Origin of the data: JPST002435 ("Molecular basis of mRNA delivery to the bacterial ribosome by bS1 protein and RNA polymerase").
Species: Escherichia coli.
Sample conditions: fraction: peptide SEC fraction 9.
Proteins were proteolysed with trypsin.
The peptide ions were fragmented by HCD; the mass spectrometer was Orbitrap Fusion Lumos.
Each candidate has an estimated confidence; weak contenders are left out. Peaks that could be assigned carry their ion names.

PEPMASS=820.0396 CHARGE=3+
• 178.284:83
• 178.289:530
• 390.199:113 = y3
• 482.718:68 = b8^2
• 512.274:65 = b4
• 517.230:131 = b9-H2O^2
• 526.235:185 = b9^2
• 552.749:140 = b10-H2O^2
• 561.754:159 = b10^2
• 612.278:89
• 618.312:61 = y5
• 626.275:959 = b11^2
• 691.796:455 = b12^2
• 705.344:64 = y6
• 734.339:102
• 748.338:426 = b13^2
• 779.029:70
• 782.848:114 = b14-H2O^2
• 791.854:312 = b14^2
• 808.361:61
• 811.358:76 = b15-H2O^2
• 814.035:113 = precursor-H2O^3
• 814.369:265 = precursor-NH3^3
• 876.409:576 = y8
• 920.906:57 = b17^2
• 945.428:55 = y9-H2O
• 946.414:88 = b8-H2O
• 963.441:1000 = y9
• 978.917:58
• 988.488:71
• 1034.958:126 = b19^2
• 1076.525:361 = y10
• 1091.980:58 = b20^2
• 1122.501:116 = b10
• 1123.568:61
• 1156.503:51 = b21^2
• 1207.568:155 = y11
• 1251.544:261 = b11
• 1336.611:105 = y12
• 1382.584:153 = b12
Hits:
1. RAHFSYSDSAEMLSGNSDLNEK - confident
Mods: none
Elemental formula: C102H156N30O39S
Matched intensity: 86%
Bonds covered: 13 of 21
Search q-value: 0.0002
Stretches of unproven order: R1-F4, S5-D8, G15-N16, D18-L19